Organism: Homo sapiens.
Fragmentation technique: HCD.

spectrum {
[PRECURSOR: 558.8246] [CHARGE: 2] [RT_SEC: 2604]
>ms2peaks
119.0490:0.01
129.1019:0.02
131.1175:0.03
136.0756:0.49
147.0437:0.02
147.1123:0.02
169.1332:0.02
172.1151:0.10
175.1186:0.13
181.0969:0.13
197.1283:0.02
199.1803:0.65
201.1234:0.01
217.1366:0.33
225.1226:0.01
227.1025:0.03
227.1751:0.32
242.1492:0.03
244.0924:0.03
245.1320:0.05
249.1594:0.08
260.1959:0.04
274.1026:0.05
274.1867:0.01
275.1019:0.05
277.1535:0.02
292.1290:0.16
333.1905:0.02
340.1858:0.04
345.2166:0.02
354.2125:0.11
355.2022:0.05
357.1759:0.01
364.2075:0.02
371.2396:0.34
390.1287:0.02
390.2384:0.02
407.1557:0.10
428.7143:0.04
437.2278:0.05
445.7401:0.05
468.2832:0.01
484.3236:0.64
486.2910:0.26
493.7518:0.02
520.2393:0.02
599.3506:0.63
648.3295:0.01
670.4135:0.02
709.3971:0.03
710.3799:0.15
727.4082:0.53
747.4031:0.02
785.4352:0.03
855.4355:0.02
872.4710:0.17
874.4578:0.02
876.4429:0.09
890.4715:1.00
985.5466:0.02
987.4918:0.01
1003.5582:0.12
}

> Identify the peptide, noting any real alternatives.
LLYQDLPVR [0.99]

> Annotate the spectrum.
175.1186: y1
274.1867: y2
371.2396: y3
484.3236: y4
599.3506: y5
727.4082: y6
364.2075: y6++
890.4715: y7
445.7401: y7++
1003.5582: y8
227.1751: b2
390.2384: b3
354.2125: y3-NH3
709.3971: y6-H2O
710.3799: y6-NH3
355.2022: y6-H2O++
437.2278: y7-NH3++
985.5466: y8-H2O
199.1803: a2
169.1332: internal PV-CO
197.1283: internal PV
244.0924: internal QD
249.1594: internal LY-CO
277.1535: internal LY
292.1290: internal YQ
357.1759: internal QDL
407.1557: internal YQD
520.2393: internal LYQD
136.0756: imm Y

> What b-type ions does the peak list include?
b2 and b3.

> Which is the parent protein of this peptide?
Beta-defensin 104 (DEFB104A, Q8WTQ1), residues 13 to 21.

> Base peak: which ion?
The signal at m/z 890.4715 is annotated y7: the last 7 residues (YQDLPVR), charge 1+.

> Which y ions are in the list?
y1, y2, y3, y4, y5, y6, y7 and y8.